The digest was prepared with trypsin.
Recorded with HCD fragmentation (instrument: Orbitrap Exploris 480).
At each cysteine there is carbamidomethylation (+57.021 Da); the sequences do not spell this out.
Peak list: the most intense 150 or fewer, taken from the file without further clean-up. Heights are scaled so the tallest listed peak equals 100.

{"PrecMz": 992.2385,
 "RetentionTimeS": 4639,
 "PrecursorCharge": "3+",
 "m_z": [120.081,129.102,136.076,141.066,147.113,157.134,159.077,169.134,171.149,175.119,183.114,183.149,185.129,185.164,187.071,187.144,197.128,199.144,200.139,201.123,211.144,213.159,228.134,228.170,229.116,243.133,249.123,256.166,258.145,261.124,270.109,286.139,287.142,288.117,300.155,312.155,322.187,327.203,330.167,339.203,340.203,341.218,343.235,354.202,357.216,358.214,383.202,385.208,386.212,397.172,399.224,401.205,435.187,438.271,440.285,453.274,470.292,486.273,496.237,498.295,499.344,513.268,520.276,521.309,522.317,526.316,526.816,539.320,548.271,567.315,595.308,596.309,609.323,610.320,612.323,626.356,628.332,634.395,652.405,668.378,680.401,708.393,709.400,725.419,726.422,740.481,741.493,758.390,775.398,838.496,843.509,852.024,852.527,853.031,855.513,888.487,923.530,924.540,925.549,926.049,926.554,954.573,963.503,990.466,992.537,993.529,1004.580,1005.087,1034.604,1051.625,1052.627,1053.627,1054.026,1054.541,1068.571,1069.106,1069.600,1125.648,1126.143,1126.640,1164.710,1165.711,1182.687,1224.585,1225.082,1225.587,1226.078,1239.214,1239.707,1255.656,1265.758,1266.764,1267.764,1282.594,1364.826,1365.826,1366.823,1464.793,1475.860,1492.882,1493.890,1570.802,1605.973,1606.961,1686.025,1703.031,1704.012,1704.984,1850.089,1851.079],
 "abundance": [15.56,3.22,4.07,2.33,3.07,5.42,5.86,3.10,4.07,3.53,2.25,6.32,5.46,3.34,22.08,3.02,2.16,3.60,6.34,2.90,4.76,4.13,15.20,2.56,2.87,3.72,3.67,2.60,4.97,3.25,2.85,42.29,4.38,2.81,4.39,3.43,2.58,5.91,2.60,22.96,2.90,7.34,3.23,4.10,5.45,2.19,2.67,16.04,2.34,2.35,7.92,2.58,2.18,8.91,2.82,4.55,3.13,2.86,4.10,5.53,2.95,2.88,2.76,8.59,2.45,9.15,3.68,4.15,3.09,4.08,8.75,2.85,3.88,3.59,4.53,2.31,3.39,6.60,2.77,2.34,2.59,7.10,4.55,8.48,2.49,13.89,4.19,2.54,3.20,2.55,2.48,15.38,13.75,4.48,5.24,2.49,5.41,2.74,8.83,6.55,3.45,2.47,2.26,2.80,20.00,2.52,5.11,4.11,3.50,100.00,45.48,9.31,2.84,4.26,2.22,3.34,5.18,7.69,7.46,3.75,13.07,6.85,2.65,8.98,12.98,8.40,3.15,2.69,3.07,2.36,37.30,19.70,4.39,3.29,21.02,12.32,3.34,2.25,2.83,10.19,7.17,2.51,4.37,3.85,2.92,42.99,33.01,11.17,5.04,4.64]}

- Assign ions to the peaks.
  147.113 is y1 +K, 343.235 is y3 +PV, 740.481 is y6 +QIR, 855.513 is y7 +D, 954.573 is y8 +V, 1051.625 is y9 +P, 526.316 is y9²⁺, 1164.710 is y10 +I, 1265.758 is y11 +T, 1364.826 is y12 +V, 1492.882 is y13 +Q, 1605.973 is y14 +L, 1703.031 is y15 +P, 1850.089 is y16 +F, 925.549 is y16²⁺, 1004.580 is y18²⁺ +SA, 1069.106 is y19²⁺ +E, 1125.648 is y20²⁺ +L, 1239.214 is y22²⁺ +NI, 187.071 is b2 +GE, 286.139 is b3 +V, 385.208 is b4 +V, 498.295 is b5 +L, 725.419 is b7 +NI, 838.496 is b8 +L, 129.102 is y1-H2O, 228.170 is y2-H2O, 1034.604 is y9-NH3, 1475.860 is y13-NH3, 843.509 is y15-NH3²⁺, 595.308 is b6-NH3, 708.393 is b7-NH3, 1255.656 is b12-NH3, 159.077 is a2, 258.145 is a3, 357.216 is a4, 169.134 is internal PV-CO, 171.149 is internal VV-CO, 183.114 is internal VT-H2O, 183.149 is internal PL-CO, 185.164 is internal VL-CO, 197.128 is internal PV, 199.144 is internal VV, 200.139 is internal LN-CO, 201.123 is internal VT, 211.144 is internal PL, 213.159 is internal VL, 228.134 is internal LN, 229.116 is internal EV, 243.133 is internal LE, 270.109 is internal ESA-H2O, 288.117 is internal ESA, 312.155 is internal PVD, 327.203 is internal VLN, 330.167 is internal LES, 339.203 is internal PLQ, 341.218 is internal LNI, 358.214 is internal FPL, 401.205 is internal LESA, 435.187 is internal ESAF, 438.271 is internal PLQV, 440.285 is internal VLNI, 486.273 is internal FPLQ, 539.320 is internal PLQVT, 652.405 is internal PLQVTI, 709.400 is internal PVDQIR, 120.081 is immonium F, 287.142 is b3+i, 340.203 is internal PLQ+i, 386.212 is b4+i, 526.816 is y9²⁺+i, 596.309 is b6-NH3+i, 726.422 is b7+i, 926.049 is y16²⁺+i, 926.554 is y16²⁺+2i, 1005.087 is y18²⁺+i, 1052.627 is y9+i, 1053.627 is y9+2i, 1069.600 is y19²⁺+i, 1126.143 is y20²⁺+i, 1126.640 is y20²⁺+2i, 1165.711 is y10+i, 1239.707 is y22²⁺+i, 1266.764 is y11+i, 1267.764 is y11+2i, 1365.826 is y12+i, 1366.823 is y12+2i, 1493.890 is y13+i, 1851.079 is y16+i

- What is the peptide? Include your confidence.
  GEVVLNILESAFPLQVTIPVDQIRPVK
ID confidence: confident, 99%
Other possibilities: none close